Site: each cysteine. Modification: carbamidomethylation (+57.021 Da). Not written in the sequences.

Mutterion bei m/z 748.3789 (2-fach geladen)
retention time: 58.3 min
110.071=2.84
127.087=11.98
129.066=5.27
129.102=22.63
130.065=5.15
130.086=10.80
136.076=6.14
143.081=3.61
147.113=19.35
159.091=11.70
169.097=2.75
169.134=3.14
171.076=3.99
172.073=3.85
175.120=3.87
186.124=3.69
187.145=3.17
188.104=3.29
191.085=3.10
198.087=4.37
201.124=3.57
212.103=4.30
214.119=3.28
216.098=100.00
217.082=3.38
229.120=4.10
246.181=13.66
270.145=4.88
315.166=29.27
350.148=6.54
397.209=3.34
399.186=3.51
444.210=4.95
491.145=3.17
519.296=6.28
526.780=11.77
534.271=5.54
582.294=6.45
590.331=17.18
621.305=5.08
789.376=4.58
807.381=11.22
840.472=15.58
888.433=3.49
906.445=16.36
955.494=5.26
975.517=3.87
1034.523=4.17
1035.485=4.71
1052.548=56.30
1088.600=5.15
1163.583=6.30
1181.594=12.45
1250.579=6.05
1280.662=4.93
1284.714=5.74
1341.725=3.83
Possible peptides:
  TNVEPDHIASWVK (firm)
Mods: none; Theoretical neutral mass: 1494.7467 Da; Matched intensity: 73%; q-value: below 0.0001; From protein: Protein disulfide-isomerase (A0A3Q7GX88); Species: Solanum lycopersicum; Neutral mass: 1494.743 Da; Stretches of unproven order: T1-N2, H7-I8, S10-W11
Annotation: 110.071 Imm-H, 129.102 y1-H2O, 130.086 y1-NH3, 147.113 y1, 159.091 Imm-W, 186.124 NV-CO internal, 188.104 a2, 198.087 b2-H2O, 201.124 VE-CO internal, 214.119 NV internal, 216.098 b2, 229.120 VE internal, 246.181 y2, 315.166 b3, 350.148 PDH internal, 444.210 b4, 519.296 y4, 526.780 y9(2+), 534.271 PDHIA internal, 582.294 y10-H2O(2+), 590.331 y5, 840.472 y7, 955.494 y8, 1052.548 y9, 1163.583 y10-H2O, 1181.594 y10, 1250.579 b11, 1280.662 y11

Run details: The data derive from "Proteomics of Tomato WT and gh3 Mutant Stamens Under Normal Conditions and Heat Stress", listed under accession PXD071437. Source species: Solanum lycopersicum. Stamens ground, lysed in SDT buffer, FASP tryptic digestion, nano-UPLC coupled to Q Exactive Plus orbitrap mass spectrometer. Experimental condition: strain: Micro-Tom; material: stamens from 10 mm floral buds. The proteins underwent trypsin digestion.